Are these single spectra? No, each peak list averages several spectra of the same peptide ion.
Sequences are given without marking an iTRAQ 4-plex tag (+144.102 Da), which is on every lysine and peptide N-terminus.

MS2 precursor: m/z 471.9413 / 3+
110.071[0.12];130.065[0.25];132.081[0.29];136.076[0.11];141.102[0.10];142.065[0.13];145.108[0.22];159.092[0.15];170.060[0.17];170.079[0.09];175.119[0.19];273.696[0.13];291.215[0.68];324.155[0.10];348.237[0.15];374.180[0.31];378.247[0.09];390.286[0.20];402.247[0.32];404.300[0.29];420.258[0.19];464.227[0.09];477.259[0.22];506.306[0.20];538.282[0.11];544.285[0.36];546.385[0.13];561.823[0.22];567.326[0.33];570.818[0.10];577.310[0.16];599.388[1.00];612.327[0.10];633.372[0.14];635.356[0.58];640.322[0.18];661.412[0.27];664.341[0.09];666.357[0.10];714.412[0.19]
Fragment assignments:
mz,ion
661.412,y_4
145.108,whole tag
561.823,y_8^2
477.259,b_3
175.119,y_1
640.322,b_4
273.696,y_3^2
546.385,y_3
136.076,imm(Y)
570.818,b_7^2
612.327,a_4
Suggested sequence: FANYIDKVR [confident, 99%]
Formula: C60[13C]6H104N16[15N]2O16 | Monoisotopic mass: 1412.8020 Da | Explained intensity: 21% | Order not fixed by the main ion series: A2-N3

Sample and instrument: Sample source (organism): Plasmodium falciparum. Method used for fragmentation: HCD.